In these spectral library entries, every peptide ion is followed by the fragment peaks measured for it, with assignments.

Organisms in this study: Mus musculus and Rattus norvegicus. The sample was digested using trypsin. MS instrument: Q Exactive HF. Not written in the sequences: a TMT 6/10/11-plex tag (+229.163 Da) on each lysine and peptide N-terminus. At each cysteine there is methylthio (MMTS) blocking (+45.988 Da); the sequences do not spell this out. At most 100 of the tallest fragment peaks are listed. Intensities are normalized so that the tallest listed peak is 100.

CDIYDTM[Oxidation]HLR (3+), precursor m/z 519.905
-----
  (110.071;14) "immonium H"
  (112.086;1) "immonium R-NH3"
  (115.086;1)
  (116.070;1)
  (119.049;5)
  (120.080;7)
  (136.075;52) "immonium Y"
  (140.081;2)
  (149.044;12)
  (158.091;3) "y1-NH3"
  (167.054;37)
  (168.054;4)
  (175.118;18) "y1"
  (185.091;1)
  (188.159;2)
  (193.107;2)
  (201.122;1)
  (213.085;2)
  (213.133;2) "y3^2"
  (221.102;4)
  (223.062;3)
  (223.154;2)
  (225.041;7)
  (227.021;2)
  (229.128;3)
  (230.169;24) "whole tag"
  (231.111;3)
  (239.093;8)
  (251.148;3)
  (255.143;7)
  (266.997;2)
  (271.174;1) "y2-NH3"
  (272.170;8)
  (273.211;7)
  (279.096;2)
  (281.049;6)
  (283.029;11)
  (284.028;4)
  (288.201;6) "y2"
  (299.060;100)
  (301.205;11)
  (305.175;2)
  (342.994;2)
  (344.974;25)
  (351.170;3) "a1"
  (359.026;10)
  (376.273;9)
  (379.165;5) "b1"
  (385.252;4)
  (386.294;2)
  (408.742;2)
  (414.289;11)
  (415.034;10)
  (422.206;7)
  (425.259;9) "y3"
  (447.344;3)
  (456.290;10)
  (470.933;2)
  (471.269;3)
  (471.310;2)
  (476.938;3)
  (477.270;4)
  (482.280;1)
  (487.342;1)
  (489.357;2)
  (492.569;3)
  (493.187;3)
  (494.191;47) "b2"
  (497.326;6)
  (498.271;1)
  (498.570;1) "prec-CH4SO^3"
  (498.906;2) "prec-CH4SO^3 13C"
  (508.297;6) "y4-CH4SO"
  (510.321;3)
  (511.218;1)
  (515.336;14)
  (523.341;3)
  (567.322;1)
  (572.296;2) "y4"
  (579.280;4) "a3"
  (585.333;6)
  (607.274;21) "b3"
  (609.341;5) "y5-CH4SO"
  (619.403;1)
  (638.367;2)
  (650.405;2)
  (660.390;3)
  (668.368;5)
  (673.342;2) "y5"
  (678.398;11)
  (689.435;2)
  (690.439;3)
  (724.370;9) "y6-CH4SO"
  (770.338;5) "b4"
  (788.358;3)
  (789.497;2)
  (825.434;2)
  (885.362;9) "b5"
  (887.433;3) "y7-CH4SO"
-----
Confidence: very high

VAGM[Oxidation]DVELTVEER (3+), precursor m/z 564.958
-----
  (112.086;5) "immonium R-NH3"
  (115.086;5)
  (116.070;9)
  (124.039;1)
  (141.065;2)
  (142.086;1)
  (142.122;2)
  (152.070;6)
  (152.106;1)
  (153.065;2)
  (154.060;3)
  (155.117;2)
  (158.091;19) "y1-NH3"
  (169.096;2)
  (172.070;1)
  (173.128;20) "int TV-CO"
  (173.148;1)
  (175.118;32) "y1"
  (184.107;1)
  (186.152;2)
  (187.107;17) "int DV-CO"
  (187.143;5) "int LT-CO"
  (195.076;1)
  (197.127;9) "int LT-H2O"
  (201.122;14) "int TV"
  (213.086;2)
  (215.101;1) "int DV"
  (215.138;14) "int LT"
  (225.122;7) "int EL-H2O"
  (227.102;1)
  (229.117;6) "int VE"
  (230.169;48) "whole tag"
  (231.096;3) "int EE-CO"
  (241.080;7) "int EE-H2O"
  (243.132;5) "int EL"
  (252.097;2)
  (256.091;1)
  (256.671;5)
  (259.091;3) "int EE"
  (263.067;2) "int M[Oxidation]D"
  (268.163;1)
  (269.122;7)
  (279.182;5)
  (286.149;2) "y2-H2O"
  (287.133;7) "y2-NH3"
  (292.190;7)
  (296.195;2)
  (301.242;27) "a1"
  (302.668;19)
  (304.159;35) "y2"
  (305.179;9)
  (308.159;2) "y5-H2O^2"
  (312.153;1) "int TVE-H2O"
  (314.184;5)
  (319.177;2)
  (320.089;6) "int GM[Oxidation]D"
  (326.169;10)
  (328.182;18)
  (328.253;3)
  (329.236;37) "b1"
  (330.163;2) "int TVE"
  (351.176;5)
  (354.714;9)
  (360.181;16)
  (363.718;9)
  (372.278;6) "a2"
  (379.231;5)
  (395.717;9)
  (398.164;6)
  (399.267;2)
  (400.273;39) "b2"
  (409.715;2)
  (415.191;1) "y3-H2O"
  (416.176;4) "y3-NH3"
  (423.238;1)
  (425.237;1)
  (429.300;3) "a3"
  (433.201;19) "y3"
  (456.290;2)
  (457.294;100) "b3"
  (512.336;2)
  (513.340;2)
  (532.269;21) "y4"
  (540.330;12) "b4-CH4SO"
  (583.376;2)
  (604.330;22) "b4"
  (633.316;51) "y5"
  (654.353;2)
  (655.358;71) "b5-CH4SO"
  (718.353;5)
  (719.355;95) "b5"
  (728.392;2) "y6-H2O"
  (746.400;40) "y6"
  (754.427;6) "b6-CH4SO"
  (818.420;11) "b6"
  (857.430;14) "y7-H2O"
  (875.442;71) "y7"
  (883.468;8) "b7-CH4SO"
  (919.470;2) "a7"
  (947.465;23) "b7"
-----
Confidence: very high